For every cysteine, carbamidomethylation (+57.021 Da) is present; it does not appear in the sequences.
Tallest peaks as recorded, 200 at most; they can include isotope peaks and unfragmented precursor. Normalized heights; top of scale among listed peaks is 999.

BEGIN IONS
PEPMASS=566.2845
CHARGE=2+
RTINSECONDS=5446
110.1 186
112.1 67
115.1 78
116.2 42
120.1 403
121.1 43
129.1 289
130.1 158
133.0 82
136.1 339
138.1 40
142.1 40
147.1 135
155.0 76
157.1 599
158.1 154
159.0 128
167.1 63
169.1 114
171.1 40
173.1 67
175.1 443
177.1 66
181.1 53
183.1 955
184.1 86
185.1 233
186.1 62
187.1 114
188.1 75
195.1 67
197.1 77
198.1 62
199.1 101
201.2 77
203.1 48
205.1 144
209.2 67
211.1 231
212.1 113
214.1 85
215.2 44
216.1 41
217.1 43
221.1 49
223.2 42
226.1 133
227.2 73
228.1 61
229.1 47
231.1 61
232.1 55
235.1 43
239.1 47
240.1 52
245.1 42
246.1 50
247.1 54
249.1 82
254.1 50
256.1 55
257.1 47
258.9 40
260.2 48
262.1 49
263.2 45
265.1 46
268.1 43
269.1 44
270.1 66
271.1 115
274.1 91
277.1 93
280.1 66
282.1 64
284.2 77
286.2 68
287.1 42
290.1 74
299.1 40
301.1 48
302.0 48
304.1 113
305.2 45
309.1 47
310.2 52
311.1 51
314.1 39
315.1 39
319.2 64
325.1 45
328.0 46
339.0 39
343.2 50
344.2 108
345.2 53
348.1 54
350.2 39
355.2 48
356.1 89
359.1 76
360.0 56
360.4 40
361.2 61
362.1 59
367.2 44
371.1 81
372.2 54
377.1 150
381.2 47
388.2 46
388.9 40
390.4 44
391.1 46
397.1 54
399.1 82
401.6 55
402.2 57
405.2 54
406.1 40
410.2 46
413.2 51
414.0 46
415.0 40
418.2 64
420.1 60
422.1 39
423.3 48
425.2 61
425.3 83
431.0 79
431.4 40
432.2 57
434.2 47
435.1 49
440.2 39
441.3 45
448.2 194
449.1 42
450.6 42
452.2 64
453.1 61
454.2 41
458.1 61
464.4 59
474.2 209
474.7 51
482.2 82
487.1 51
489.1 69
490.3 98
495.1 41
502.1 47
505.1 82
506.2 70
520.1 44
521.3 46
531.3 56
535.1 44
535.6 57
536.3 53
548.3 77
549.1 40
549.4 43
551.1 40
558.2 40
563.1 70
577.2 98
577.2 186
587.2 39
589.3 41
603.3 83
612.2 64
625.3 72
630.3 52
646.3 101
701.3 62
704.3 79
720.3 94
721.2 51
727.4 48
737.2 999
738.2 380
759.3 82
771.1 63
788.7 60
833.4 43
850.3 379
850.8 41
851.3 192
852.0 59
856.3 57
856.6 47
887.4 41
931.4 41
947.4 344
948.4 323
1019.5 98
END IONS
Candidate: ALPICESWR
P(correct): 0.99
PTMs: only the fixed ones
Elemental formula: C50H78N14O14S
Calculated mass: 1130.5543 Da
Mass error: +0.2 ppm
Bond coverage: 7 of 8
Source protein: Putative oxidoreductase YceM (yceM, P75931)
Location: 42-50
Species: Escherichia coli
Neutral mass: 1130.554 Da
Residues whose order the peaks leave open: A1-L2
Annotated peaks: 175.1 (y1+) | 361.2 (y2+) | 448.2 (y3+) | 577.2 (y4+) | 737.2 (y5+) | 850.3 (y6+) | 947.4 (y7+) | 474.2 (y7++) | 185.1 (b2+) | 167.1 (b2-H2O+) | 254.1 (a3+) | 157.1 (a2+ or y1-H2O+) | 159.0 (immonium W) | 449.1 (y3+ M+1) | 738.2 (y5+ M+1)

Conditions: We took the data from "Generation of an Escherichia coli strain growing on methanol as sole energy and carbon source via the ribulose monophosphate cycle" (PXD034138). Taxonomy: Escherichia coli. The sample: material: cells. Digestion: trypsin. The data come from Orbitrap Fusion Lumos. Fragments were measured at unit resolution, so match them within 0.5 m/z.